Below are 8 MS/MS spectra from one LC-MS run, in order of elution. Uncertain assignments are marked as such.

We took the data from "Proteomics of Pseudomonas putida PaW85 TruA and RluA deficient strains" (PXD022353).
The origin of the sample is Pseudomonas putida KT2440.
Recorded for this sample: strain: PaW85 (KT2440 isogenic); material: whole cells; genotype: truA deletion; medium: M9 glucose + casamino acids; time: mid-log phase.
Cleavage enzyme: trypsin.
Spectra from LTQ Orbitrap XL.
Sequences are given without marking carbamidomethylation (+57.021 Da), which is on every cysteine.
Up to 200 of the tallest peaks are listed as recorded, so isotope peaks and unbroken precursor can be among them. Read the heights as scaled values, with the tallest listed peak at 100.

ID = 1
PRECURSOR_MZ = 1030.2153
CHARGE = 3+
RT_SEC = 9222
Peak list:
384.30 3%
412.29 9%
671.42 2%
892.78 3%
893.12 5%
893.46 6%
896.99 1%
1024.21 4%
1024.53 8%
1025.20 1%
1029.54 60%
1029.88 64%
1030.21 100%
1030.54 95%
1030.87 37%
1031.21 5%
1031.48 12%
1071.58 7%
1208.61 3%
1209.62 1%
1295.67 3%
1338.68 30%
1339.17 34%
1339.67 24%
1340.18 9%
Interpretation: KLGLPSTANSGGVHNLFVSHGVEDQAALIR via the M+1 peak
Confidence: less likely, 30%
Lower-ranked matches: KLGLPSTANAGGVHNLYVSHGVEDQAALIR via the M+1 peak, less likely, 30%; none of these, about even, 40%
The fragments do not clearly separate these candidates.
Assigned peaks for the leading candidate: 384.30 = a(4); 412.29 = b(4); 671.42 = y(6); 896.99 = b(18)^2; 1024.21 = p-17^3; 1029.88 = p^3; 1030.21 = p^3 isotope; 1030.54 = p^3 2nd isotope; 1030.87 = p^3 3rd isotope; 1071.58 = y(10); 1295.67 = y(12); 1338.68 = y(26)^2; 1339.17 = y(26)^2 isotope; 1339.67 = y(26)^2 2nd isotope; 1340.18 = y(26)^2 3rd isotope

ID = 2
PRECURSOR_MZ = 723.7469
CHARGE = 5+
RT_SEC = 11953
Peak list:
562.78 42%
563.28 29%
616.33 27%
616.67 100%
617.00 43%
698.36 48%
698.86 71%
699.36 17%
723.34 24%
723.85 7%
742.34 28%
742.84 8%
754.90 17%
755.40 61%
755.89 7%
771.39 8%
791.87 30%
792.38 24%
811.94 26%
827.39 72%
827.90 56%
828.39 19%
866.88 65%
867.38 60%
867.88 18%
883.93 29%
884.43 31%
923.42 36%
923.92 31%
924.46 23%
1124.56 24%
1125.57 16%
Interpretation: AQDRDGKPFELECEGLLAVCVQHEFDHLNGK via the M+3 peak
Confidence: about even, 60%
Lower-ranked matches: none of these, about even, 40%
Assigned peaks: 742.34 = y(12)^2; 742.84 = y(12)^2 isotope; 791.87 = y(13)^2; 792.38 = y(13)^2 isotope; 827.39 = y(14)^2; 827.90 = y(14)^2 isotope; 828.39 = y(14)^2 2nd isotope; 866.88 = b(15)^2; 867.38 = b(15)^2 isotope; 867.88 = b(15)^2 2nd isotope; 883.93 = y(15)^2; 884.43 = y(15)^2 isotope; 923.42 = b(16)^2; 923.92 = b(16)^2 isotope

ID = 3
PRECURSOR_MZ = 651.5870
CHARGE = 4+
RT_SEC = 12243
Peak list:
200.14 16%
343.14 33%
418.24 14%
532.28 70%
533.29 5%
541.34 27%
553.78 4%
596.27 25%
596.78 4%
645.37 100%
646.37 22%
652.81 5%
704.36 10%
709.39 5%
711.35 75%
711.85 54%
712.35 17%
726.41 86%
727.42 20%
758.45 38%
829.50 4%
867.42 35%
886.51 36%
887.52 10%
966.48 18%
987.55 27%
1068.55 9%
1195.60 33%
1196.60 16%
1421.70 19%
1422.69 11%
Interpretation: KAELVGQPMNLPSGFWDNHLHLV via the M+1 peak
Confidence: about even, 60%
Lower-ranked matches: none of these, about even, 40%
Assigned peaks: 200.14 = b(2); 343.14 = internal PMN; 541.34 = b(5); 709.39 = b(7)-17; 711.35 = y(12)^2; 711.85 = y(12)^2 isotope; 712.35 = y(12)^2 2nd isotope; 726.41 = b(7); 727.42 = b(7) isotope; 1068.55 = b(10); 1421.70 = y(12); 1422.69 = y(12) isotope

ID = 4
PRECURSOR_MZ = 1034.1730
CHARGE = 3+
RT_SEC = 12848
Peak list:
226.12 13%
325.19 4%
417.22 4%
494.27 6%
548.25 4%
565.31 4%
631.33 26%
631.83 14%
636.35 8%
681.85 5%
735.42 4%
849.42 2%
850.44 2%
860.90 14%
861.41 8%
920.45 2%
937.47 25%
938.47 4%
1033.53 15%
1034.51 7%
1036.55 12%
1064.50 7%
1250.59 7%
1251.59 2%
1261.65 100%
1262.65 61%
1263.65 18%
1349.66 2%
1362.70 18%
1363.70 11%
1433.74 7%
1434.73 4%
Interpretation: MPGYVSTLASGW(+15.99)VDGQATPQVSDVAAGYVR via the M+2 peak
Confidence: highly likely, 85%
Lower-ranked matches: none of these, less likely, 15%
Stretches of unproven order: M1-V5, S6-A9, S10-G11, W12-Q16, P19-Q20, D23-V24, G27-R30
Assigned peaks: 226.12 = internal PQ; 325.19 = internal PQV; 417.22 = internal PGYV; 494.27 = y(4); 548.25 = b(5); 565.31 = y(5); 631.33 = y(12)^2; 631.83 = y(12)^2 isotope; 636.35 = y(6); 681.85 = y(13)^2; 850.44 = y(8); 920.45 = b(9); 937.47 = y(9); 938.47 = y(9) isotope; 1036.55 = y(10); 1064.50 = b(11); 1261.65 = y(12); 1262.65 = y(12) isotope; 1263.65 = y(12) 2nd isotope; 1362.70 = y(13); 1363.70 = y(13) isotope; 1433.74 = y(14); 1434.73 = y(14) isotope

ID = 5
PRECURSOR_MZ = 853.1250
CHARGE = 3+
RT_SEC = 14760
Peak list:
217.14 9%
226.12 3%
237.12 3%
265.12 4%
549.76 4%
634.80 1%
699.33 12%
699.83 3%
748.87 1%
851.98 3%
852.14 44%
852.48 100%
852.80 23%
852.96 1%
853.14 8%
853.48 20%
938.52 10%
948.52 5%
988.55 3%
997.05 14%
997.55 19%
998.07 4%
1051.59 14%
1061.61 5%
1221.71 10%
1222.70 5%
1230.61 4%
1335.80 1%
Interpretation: MLGNFPQAFSQIGIINTALNLHR via the M+2 peak
Confidence: about even, 60%
Lower-ranked matches: none of these, about even, 40%
Assigned peaks: 217.14 = a(2); 226.12 = internal PQ; 938.52 = y(8); 948.52 = y(17)^2; 988.55 = y(18)-17^2; 997.05 = y(18)^2; 997.55 = y(18)^2 isotope; 1051.59 = y(9); 1221.71 = y(11)

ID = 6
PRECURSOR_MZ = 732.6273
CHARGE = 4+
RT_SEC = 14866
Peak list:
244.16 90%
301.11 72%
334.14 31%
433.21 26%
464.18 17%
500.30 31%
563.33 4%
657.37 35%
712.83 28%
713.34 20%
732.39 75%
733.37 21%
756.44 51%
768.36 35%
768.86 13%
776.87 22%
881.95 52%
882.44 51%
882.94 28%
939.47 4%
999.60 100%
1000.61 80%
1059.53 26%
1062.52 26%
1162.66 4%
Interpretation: ADFVVASIFVNPLQFGANEDLDKYPR via the M+2 peak
Confidence: about even, 50%
Lower-ranked matches: ADFVVASIFVN(+0.98)PLQFGANEDLDKYPR via the M+1 peak, less likely, 5%; none of these, about even, 45%
Deamidation and a 13C precursor both add about 1 Da.
Assigned peaks for the leading candidate: 334.14 = b(3); 433.21 = b(4); 563.33 = y(4); 712.83 = y(12)^2; 768.36 = y(13)-17^2; 768.86 = y(13)-17^2 isotope; 776.87 = y(13)^2; 881.95 = y(15)^2

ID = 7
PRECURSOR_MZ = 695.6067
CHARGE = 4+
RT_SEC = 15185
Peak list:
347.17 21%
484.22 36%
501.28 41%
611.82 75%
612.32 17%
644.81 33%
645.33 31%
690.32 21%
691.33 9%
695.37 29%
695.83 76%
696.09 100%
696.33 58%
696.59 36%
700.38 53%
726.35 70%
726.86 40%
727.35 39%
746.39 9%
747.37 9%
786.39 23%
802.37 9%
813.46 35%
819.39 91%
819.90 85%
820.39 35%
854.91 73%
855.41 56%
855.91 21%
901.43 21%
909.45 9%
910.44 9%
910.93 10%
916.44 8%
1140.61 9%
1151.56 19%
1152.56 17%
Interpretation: IDRLMALQQAWNDFGNEMISLRR via the M+2 peak
Confidence: highly likely, 90%
Lower-ranked matches: nothing close
Stretches of unproven order: I1-A6, N12-D13, F14-R23
Assigned peaks: 611.82 = y(10)^2; 612.32 = y(10)^2 isotope; 700.38 = b(6); 726.35 = y(12)^2; 813.46 = b(7); 819.39 = y(13)^2; 819.90 = y(13)^2 isotope; 820.39 = y(13)^2 2nd isotope; 854.91 = y(14)^2; 855.41 = y(14)^2 isotope; 855.91 = y(14)^2 2nd isotope; 1140.61 = b(10)

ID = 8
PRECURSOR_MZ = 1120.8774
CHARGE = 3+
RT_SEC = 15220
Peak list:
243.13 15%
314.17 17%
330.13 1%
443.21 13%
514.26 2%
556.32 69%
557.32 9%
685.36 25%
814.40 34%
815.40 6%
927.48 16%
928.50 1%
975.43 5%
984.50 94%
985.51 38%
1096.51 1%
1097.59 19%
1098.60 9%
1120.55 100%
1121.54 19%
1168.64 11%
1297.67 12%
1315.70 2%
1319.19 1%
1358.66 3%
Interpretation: IEAEIAELDEGEEKDMFLEALGLEEPGLNR via the M+1 peak
Confidence: about even, 45%
Lower-ranked matches: IEAEIAELEDGEEKDMFLEALGLEEPGLNR via the M+1 peak, about even, 45%
The fragments do not clearly separate these candidates.
Assigned peaks for the leading candidate: 243.13 = b(2); 314.17 = b(3); 330.13 = internal EAE; 443.21 = b(4); 556.32 = y(5); 557.32 = y(5) isotope; 685.36 = y(6); 814.40 = y(7); 815.40 = y(7) isotope; 927.48 = y(8); 975.43 = b(17)^2; 1096.51 = b(19)^2; 1097.59 = y(10); 1098.60 = y(10) isotope; 1120.55 = p^3; 1168.64 = y(11); 1297.67 = y(12)